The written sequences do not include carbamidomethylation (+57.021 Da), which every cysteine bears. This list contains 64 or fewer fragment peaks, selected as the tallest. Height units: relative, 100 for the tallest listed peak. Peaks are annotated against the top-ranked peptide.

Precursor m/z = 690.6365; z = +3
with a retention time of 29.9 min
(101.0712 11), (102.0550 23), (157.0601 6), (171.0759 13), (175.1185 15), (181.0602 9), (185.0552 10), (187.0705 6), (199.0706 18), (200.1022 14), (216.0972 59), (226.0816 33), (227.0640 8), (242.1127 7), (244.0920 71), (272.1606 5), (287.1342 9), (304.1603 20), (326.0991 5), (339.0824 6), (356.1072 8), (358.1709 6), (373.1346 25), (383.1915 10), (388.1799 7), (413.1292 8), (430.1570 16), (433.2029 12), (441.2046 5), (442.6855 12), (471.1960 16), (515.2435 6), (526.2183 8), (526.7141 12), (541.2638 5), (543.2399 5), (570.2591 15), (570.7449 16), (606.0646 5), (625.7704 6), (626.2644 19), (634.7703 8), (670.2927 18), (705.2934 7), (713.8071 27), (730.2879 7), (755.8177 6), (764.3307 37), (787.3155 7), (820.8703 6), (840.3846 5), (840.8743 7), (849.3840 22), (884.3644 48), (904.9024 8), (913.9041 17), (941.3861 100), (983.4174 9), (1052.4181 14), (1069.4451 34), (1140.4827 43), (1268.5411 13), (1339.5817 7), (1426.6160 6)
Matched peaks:
ion	m/z
y1 +R	175.12
y2 +E	304.16
y3 +E	433.20
y4 +H	570.26
y5 +C	730.29
y6 +G	787.32
y7 +P	884.36
y7^2	442.69
y8 +G	941.39
y8^2	471.20
y9 +Q	1069.45
y10 +A	1140.48
y10^2	570.74
y11 +Q	1268.54
y11^2	634.77
y12 +A	1339.58
y12^2	670.29
y13 +S	1426.62
y13^2	713.81
y14^2 +T	764.33
y15^2 +L	820.87
y16^2 +G	849.38
y17^2 +E	913.90
b2 +NE	244.09
b3 +E	373.13
b4 +G	430.16
b5 +L	543.24
y2-NH3	287.13
y9-NH3	1052.42
y9-NH3^2	526.71
y11-H2O^2	625.77
y13-NH3^2	705.29
y14-NH3^2	755.82
y16-H2O^2	840.38
y16-NH3^2	840.87
y17-H2O^2	904.90
b2-H2O	226.08
b2-NH3	227.06
b3-NH3	356.11
b4-NH3	413.13
b5-NH3	526.22
a2	216.10
a5	515.24
internal EG	187.07
internal AQ	200.10
internal GLT	272.16
internal SAQA	358.17
internal TSAQ	388.18
imm(Q)	101.07
imm(E)	102.06
Likeliest peptide: NEEGLTSAQAQGPGCHEER 0.99
Molecular formula: C81H128N28O34S; Theoretical neutral mass: 2068.8868 Da; Mass error: +0.4 ppm; Matched intensity: 88%; Bonds covered: 17 of 18

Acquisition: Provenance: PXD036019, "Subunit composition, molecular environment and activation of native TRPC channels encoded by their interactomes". Species listed for the study: Mus musculus and Rattus norvegicus. The sample: material: brain plasma membrane-enriched fraction; genotype: TRPC1 knockout; treatment: affinity purification with anti-TRPC1 antibodies (1A+1B); extract: solubilised in ComplexioLyte CL-91. The digest was prepared with trypsin.